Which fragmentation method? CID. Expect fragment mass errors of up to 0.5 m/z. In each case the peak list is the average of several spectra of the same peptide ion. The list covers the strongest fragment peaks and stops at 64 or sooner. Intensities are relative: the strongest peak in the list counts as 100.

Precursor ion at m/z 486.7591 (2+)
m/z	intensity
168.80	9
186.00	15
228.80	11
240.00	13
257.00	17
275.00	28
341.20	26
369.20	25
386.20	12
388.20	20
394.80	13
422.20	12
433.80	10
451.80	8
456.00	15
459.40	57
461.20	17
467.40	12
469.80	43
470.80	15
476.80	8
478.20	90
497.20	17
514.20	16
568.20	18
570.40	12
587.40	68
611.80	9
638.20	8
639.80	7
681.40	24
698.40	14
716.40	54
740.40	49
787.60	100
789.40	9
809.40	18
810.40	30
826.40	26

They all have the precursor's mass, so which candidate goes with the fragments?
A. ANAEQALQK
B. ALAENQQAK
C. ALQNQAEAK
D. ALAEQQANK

Option A. Matching the b and y ions to the spectrum gives 12 for A, 2 for B, 2 for C and 2 for D.

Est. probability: 99%
Labelled peaks: b(2)+ 186.00; b(3)-NH3+ 240.00; b(3)+ 257.00; y(2)+ 275.00; b(4)-NH3+ 369.20; b(4)+ 386.20; y(3)+ 388.20; y(4)+ 459.40; precursor-H2O++ 478.20; b(5)-NH3+ 497.20; b(5)+ 514.20; b(6)-NH3+ 568.20; y(5)-NH3+ 570.40; y(5)+ 587.40; b(7)-NH3+ 681.40; b(7)+ 698.40; y(6)+ 716.40; y(7)+ 787.60; b(8)-NH3+ 809.40; b(8)+ 826.40